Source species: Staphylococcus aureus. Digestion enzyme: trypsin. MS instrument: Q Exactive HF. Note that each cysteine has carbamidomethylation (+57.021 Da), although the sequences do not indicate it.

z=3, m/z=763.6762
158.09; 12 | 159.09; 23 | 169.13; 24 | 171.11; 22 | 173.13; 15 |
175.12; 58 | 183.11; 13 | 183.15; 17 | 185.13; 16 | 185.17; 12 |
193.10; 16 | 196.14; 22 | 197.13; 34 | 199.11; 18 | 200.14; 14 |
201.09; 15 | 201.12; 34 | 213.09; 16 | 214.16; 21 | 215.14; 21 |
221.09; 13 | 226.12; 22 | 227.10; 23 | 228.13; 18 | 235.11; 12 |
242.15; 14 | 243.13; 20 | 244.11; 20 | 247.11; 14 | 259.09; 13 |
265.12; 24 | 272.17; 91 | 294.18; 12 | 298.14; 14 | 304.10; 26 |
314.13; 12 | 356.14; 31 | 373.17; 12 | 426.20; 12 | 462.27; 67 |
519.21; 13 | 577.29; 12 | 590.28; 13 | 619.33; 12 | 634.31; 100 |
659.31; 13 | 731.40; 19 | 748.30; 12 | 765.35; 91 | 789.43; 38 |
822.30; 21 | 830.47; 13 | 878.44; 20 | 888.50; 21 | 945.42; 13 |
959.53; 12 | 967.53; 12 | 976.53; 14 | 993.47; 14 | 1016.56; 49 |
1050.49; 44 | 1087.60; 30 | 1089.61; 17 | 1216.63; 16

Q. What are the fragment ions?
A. {"175.12": "y_1", "462.27": "y_4", "577.29": "y_5", "634.31": "y_6", "765.35": "y_7", "878.44": "y_8", "993.47": "y_9", "1050.49": "y_10", "201.12": "b_2", "590.28": "b_5", "945.42": "b_8", "158.09": "y_1-NH3", "183.11": "b_2-H2O", "173.13": "a_2", "304.10": "int(MGD)", "356.14": "int(PEE)", "373.17": "int(GDVT)", "519.21": "int(PEEY)"}

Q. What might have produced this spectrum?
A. VTIEM[+15.9949]PEEYMGDIMGDVTSR (prob. 98%)

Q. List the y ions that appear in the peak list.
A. y1, y4, y5, y6, y7, y8, y9 and y10.